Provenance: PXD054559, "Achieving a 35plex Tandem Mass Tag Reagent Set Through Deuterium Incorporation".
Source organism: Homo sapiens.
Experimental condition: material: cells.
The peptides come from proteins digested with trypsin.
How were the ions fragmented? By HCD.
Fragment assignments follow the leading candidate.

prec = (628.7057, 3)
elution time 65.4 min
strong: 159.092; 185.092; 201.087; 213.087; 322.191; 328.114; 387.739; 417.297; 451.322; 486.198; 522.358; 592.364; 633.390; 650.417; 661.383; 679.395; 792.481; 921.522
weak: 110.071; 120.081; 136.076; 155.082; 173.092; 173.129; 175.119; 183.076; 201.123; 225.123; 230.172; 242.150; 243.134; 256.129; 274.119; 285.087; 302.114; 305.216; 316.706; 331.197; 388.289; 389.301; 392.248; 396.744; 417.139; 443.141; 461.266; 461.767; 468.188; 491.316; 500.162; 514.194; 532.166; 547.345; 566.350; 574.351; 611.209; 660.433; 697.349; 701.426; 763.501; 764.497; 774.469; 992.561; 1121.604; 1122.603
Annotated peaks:
y_1 451.322
y_2 522.358
y_3 650.417
y_4 763.501
b_1 392.248
b_2 491.316
b_3 592.364
b_4 679.395
b_5 792.481
b_6 921.522
b_7 992.561
b_8 1121.604
y_3-17 633.390
b_3-18 574.351
b_4-18 661.383
b_5-18 774.469
cleaved tag 305.216
b_8 isotope 1122.603
Sequence: (+304.21)-SVTSLEAELQAK(+304.21) (99%)
Formula: C70[13C]14H144N16[15N]4O27
Theoretical neutral mass: 1883.0861 Da
Error: +4.9 ppm
Intensity explained: 43%
Bond coverage: 11 of 11
Measured neutral mass: 1883.095 Da
Order taken from the database: none